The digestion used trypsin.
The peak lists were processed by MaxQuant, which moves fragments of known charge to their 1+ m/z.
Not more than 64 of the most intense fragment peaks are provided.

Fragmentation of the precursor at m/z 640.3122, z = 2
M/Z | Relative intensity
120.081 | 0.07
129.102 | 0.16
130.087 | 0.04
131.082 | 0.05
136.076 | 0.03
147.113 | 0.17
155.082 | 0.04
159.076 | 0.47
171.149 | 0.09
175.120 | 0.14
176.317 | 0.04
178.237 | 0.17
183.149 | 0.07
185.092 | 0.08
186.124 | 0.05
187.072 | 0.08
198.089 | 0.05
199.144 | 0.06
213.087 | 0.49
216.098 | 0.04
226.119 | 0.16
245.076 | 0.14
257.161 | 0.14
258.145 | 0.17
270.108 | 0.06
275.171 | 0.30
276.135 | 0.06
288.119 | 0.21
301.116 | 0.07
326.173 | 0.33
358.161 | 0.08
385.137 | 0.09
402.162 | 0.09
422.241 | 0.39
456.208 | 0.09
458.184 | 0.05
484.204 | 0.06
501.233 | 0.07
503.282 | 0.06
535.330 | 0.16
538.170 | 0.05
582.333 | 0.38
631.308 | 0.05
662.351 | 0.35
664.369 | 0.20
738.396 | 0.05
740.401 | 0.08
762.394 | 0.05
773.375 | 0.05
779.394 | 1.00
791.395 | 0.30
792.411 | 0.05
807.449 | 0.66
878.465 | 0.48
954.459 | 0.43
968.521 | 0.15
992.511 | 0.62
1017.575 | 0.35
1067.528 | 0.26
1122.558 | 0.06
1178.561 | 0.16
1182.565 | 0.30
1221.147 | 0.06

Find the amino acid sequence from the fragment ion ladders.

For the precursor at m/z 640.3122 in charge state 2+, the neutral mass is 1278.610 Da.

y ladder, starting at 19.018 for water plus a proton, read from the C-terminus:
y1 147.113: +128.095 = K
y2 275.171: +128.058 = Q
y3 422.241: +147.070 = F
y4 535.330: +113.089 = L/I
y5 664.369: +129.039 = E
y6 779.394: +115.025 = D
y7 878.465: +99.071 = V
y8 992.511: +114.046 = N
y10 1178.561: +186.050 = possibly A + D, or E + G (order not shown)
Subtract the last y ion from the whole peptide (MH+): 101.06 = T

b series, N-terminal residue first, counted from a proton (1.007):
b2 159.076: +158.069 = possibly A + S, or G + T (order not shown)
b3 288.119: +129.043 = E
b4 402.162: +114.043 = N
b5 501.233: +99.071 = V

The complement of y 1178.561 lies 57.01 from b 159.076: G

Match: TGENVDELFQK, calculated mass 1278.609 Da. These steps cannot tell L from I.

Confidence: 0.99
Peak assignments:
147.11 → y1 +K
275.17 → y2 +Q
422.24 → y3 +F
535.33 → y4 +L
664.37 → y5 +E
779.39 → y6 +D
878.47 → y7 +V
992.51 → y8 +N
1178.56 → y10 +GE
159.08 → b2 +TG
288.12 → b3 +E
402.16 → b4 +N
501.23 → b5 +V
129.10 → y1-H2O
130.09 → y1-NH3
257.16 → y2-H2O
258.15 → y2-NH3
270.11 → b3-H2O
385.14 → b4-NH3
484.20 → b5-NH3
131.08 → a2
631.31 → parent-H2O++
187.07 → int(GE)
245.08 → int(DE)
276.14 → int(FQ)
301.12 → int(GEN)
358.16 → int(DEL)
120.08 → immonium F